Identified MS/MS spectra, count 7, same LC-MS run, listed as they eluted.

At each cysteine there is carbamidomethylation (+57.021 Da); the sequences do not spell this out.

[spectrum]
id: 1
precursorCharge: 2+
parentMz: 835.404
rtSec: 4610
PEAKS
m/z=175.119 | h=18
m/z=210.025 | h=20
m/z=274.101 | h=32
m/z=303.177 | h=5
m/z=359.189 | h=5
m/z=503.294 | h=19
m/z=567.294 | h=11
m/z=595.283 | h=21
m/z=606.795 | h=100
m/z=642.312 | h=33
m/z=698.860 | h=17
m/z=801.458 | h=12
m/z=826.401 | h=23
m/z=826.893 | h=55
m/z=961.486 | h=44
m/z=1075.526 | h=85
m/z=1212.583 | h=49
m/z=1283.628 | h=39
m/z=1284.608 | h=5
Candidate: ASDIAHNCGLQSIQR (confident, 99%)
Modified residues: only the fixed ones
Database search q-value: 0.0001
Precursor neutral mass: 1668.793 Da
What each peak is: 175.119: y1; 303.177: y2; 503.294: y4; 801.458: y7; 961.486: y8; 1075.526: y9; 1212.583: y10; 606.795: y10++; 1283.628: y11; 642.312: y11++; 698.860: y12++; 274.101: b3; 595.283: b6; 826.401: p-H2O++; 826.893: p-NH3++

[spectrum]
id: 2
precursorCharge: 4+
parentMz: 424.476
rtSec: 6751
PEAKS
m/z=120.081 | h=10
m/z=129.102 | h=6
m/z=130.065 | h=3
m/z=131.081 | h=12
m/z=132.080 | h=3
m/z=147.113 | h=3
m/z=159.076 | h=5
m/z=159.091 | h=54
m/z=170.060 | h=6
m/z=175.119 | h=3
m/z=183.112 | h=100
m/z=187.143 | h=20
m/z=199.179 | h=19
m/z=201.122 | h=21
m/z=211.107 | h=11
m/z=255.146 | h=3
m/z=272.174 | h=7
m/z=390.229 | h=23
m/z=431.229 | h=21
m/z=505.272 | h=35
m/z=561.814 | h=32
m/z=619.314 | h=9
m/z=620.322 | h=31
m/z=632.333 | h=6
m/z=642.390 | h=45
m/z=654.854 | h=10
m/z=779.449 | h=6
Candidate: EVGTWLTEHPRIEK (fairly confident, 90%)
Modified residues: none
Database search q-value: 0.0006
Precursor neutral mass: 1693.875 Da
What each peak is: 147.113: y1; 642.390: y5; 779.449: y6; 390.229: y6++; 505.272: y8++; 561.814: y9++; 654.854: y10++; 129.102: y1-H2O; 211.107: b2-H2O; 201.122: a2; 131.081: int. GT-CO; 159.076: int. GT; 159.091: W immonium

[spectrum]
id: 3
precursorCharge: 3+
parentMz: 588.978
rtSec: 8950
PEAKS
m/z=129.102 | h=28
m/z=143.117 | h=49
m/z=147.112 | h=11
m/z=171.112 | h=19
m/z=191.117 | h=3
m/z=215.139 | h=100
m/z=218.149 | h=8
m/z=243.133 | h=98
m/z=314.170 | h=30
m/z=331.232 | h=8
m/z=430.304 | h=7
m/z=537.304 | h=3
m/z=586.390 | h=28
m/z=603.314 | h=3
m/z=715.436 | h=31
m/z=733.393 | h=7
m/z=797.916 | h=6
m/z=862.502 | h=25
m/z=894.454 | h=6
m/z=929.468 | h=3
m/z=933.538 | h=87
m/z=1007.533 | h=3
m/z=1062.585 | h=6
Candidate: GLEAMGAKIEVEGGYIK (fairly confident, 90%)
Modified residues: none
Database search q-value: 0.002
Precursor neutral mass: 1763.912 Da
What each peak is: 147.112: y1; 537.304: y5; 894.454: y8; 1007.533: y9; 733.393: y14++; 797.916: y15++; 171.112: b2; 129.102: y1-H2O; 143.117: a2

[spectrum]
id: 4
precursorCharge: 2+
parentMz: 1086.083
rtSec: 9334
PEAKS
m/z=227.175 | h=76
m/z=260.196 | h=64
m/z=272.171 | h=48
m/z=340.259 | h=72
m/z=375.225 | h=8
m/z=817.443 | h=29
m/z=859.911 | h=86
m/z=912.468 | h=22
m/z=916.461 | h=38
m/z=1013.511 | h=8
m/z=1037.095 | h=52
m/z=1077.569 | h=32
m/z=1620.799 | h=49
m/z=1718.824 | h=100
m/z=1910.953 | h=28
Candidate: IIILPNDHLETPHFEVQR (fairly confident, 90%)
Modified residues: none
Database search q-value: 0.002
Precursor neutral mass: 2170.151 Da
What each peak is: 912.468: y7; 1013.511: y8; 1718.824: y14; 859.911: y14++; 916.461: y15++; 227.175: b2; 340.259: b3; 1077.569: p-NH3++

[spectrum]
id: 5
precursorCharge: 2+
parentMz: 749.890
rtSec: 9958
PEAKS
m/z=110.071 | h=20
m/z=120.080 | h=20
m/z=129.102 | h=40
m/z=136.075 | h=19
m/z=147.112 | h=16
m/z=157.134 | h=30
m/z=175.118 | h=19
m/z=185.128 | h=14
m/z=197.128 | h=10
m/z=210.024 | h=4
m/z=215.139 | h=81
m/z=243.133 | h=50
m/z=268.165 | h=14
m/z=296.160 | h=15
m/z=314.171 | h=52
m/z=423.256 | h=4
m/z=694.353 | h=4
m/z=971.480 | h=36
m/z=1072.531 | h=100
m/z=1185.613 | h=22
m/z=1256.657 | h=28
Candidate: ELAITSNEAFYLK (confident, 99%)
Modified residues: none
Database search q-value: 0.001
Precursor neutral mass: 1497.765 Da
What each peak is: 147.112: y1; 423.256: y3; 971.480: y8; 1072.531: y9; 1185.613: y10; 1256.657: y11; 243.133: b2; 314.171: b3; 129.102: y1-H2O; 296.160: b3-H2O; 215.139: a2; 157.134: int. LA-CO; 185.128: int. LA; 120.080: F immonium; 136.075: Y immonium

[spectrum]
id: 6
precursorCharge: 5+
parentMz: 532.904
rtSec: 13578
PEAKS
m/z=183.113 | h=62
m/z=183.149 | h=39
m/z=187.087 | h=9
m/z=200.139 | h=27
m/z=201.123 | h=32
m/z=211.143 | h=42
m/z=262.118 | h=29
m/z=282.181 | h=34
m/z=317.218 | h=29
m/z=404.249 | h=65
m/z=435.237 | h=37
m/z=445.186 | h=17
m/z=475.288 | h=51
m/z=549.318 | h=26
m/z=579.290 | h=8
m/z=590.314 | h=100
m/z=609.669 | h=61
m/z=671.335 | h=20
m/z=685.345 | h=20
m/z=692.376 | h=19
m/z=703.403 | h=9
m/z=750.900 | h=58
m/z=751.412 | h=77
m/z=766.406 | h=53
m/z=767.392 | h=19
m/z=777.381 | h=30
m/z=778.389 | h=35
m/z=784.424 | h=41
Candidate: QVFNFALIKVPAHLHELLDASGLK (fairly confident, 90%)
Modified residues: none
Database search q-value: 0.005
Precursor neutral mass: 2659.484 Da
What each peak is: 317.218: y3; 404.249: y4; 475.288: y5; 590.314: y6; 703.403: y7; 200.139: a2; 685.345: int. PAHLHE

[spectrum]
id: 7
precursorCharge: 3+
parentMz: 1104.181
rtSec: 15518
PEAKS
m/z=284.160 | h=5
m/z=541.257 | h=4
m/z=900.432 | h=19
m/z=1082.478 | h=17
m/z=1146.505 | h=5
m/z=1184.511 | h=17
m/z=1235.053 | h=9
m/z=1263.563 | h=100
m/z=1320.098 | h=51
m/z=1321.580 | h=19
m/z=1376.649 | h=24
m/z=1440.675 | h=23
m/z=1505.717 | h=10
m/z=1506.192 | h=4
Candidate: TSLEGALLGTGFPFRDGQMADMDNYLGMFR (fairly confident, 90%)
Modified residues: none
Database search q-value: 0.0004
Precursor neutral mass: 3309.521 Da
What each peak is: 900.432: y7; 1146.505: y9; 1082.478: y18++; 1184.511: y20++; 1235.053: y21++; 1263.563: y22++; 1320.098: y23++; 1376.649: y24++; 1440.675: y26++; 284.160: b3-H2O; 541.257: b6-H2O

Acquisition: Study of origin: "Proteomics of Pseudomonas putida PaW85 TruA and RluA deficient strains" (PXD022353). The specimen is from Pseudomonas putida KT2440. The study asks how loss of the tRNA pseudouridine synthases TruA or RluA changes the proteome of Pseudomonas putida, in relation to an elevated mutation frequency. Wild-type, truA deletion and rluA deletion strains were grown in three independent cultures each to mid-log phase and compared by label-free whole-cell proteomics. Cells grown in M9 glucose + casamino acids to mid-log (OD580 ~1.0); whole-cell proteome trypsin digested; label-free LC-MS/MS on Agilent 1200 nanoLC with LTQ Orbitrap XL; MaxQuant/Perseus quantification. Conditions of this sample: strain: PaW85 (KT2440 isogenic); material: whole cells; genotype: rluA deletion; medium: M9 glucose + casamino acids; time: mid-log phase. The proteins were cleaved with trypsin. Run on LTQ Orbitrap XL.